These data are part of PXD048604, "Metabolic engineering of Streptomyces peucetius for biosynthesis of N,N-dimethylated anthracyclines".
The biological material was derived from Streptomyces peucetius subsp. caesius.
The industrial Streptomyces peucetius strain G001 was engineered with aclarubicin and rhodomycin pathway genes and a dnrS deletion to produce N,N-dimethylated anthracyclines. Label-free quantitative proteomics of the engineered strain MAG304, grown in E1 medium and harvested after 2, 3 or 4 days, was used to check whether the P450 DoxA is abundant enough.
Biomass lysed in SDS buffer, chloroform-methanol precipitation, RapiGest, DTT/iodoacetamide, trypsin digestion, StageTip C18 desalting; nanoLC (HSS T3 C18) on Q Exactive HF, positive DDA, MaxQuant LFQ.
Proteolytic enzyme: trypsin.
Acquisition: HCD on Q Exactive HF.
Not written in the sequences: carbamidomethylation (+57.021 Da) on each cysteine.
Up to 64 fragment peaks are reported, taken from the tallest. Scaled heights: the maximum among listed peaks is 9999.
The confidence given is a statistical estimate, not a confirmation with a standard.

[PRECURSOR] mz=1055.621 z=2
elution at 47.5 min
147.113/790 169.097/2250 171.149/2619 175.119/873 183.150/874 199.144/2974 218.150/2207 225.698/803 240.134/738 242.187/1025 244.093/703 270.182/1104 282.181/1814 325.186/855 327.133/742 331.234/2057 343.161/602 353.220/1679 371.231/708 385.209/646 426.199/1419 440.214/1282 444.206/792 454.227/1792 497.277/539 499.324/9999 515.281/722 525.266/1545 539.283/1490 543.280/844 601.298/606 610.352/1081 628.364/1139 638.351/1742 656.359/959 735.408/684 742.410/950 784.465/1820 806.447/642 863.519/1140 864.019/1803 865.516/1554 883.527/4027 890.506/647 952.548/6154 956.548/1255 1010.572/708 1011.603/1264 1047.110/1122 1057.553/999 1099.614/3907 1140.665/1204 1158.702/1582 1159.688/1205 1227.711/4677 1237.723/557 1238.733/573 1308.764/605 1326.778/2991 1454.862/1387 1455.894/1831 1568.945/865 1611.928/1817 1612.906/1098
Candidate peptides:
- VVADGTLKVKFPINEPAIAK (tentative, 50%)
- VVADGTLKVKFPINEPALAK (tentative, 50%)
Neutral mass: 2109.227 Da
Identified fragments (first sequence): {"y1": 147.11, "int. PA": 169.10, "a2": 171.15, "b2": 199.14, "y2": 218.15, "a3": 242.19, "int. NE": 244.09, "b3": 270.18, "int. PAI": 282.18, "int. PIN": 325.19, "y3": 331.23, "int. VADG": 343.16, "int. PAIA": 353.22, "b4": 385.21, "int. PINE": 454.23, "y5": 499.32, "a6": 515.28, "b6-H2O": 525.27, "b6": 543.28, "y6-H2O": 610.35, "y6": 628.36, "b7-H2O": 638.35, "b7": 656.36, "y7": 742.41, "y16^2": 863.52, "y16^2 13C": 864.02, "b9-H2O": 865.52, "b9": 883.53, "b17^2": 890.51, "y9": 952.55, "y18^2": 956.55, "parent-NH3^2": 1047.11, "y10": 1099.61, "y11": 1227.71, "b12-H2O": 1237.72, "b12-H2O 13C": 1238.73, "y12-H2O": 1308.76, "y12": 1326.78, "y13": 1454.86}